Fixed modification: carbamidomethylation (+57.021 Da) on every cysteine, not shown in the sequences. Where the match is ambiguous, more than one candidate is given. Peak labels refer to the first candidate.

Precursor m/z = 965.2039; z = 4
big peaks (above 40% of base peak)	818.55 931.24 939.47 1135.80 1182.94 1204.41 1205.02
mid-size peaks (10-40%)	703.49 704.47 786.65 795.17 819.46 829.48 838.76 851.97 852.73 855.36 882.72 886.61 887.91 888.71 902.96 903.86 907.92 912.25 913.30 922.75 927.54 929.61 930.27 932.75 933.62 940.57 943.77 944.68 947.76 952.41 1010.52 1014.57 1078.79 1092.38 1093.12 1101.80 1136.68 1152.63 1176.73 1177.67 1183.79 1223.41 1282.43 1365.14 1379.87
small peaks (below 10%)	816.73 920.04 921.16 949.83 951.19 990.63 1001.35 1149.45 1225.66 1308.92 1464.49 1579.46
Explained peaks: [(703.49, "y7"), (818.55, "y8"), (1101.80, "y11"), (795.17, "y15++"), (1078.79, "y20++"), (1182.94, "y33+++"), (786.65, "b15++"), (1092.38, "b20++"), (1135.80, "b21++"), (1464.49, "b27++"), (704.47, "y7 isotope"), (819.46, "y8 isotope")]
Rank 1: NVVPICQPSAGVHIVMPGYYSPENM(ox)GLLDPATSDGR, probability 90%
Mods: oxidation on M25
Intensity explained: 30%
Protein: Glycerol-3-phosphate dehydrogenase, mitochondrial (Gpd2, Q64521)
Residues: 304-339
Taxon: Mus musculus
Residues whose order the peaks leave open: N1-V3, P4-V15, P17-Y20, P22-M25, G26-L27, P30-R36

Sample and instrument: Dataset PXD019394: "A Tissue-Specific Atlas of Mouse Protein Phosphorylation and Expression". Taxon: Mus musculus. Experimental condition: run type: fraction series; material: brain; extract: whole proteome, in-gel tryptic digest; fraction: 6. The digest was prepared with trypsin. The mass spectrometer used was LTQ Orbitrap, with CID as the fragmentation method. Fragment masses are of low resolution, good to about 0.5 m/z.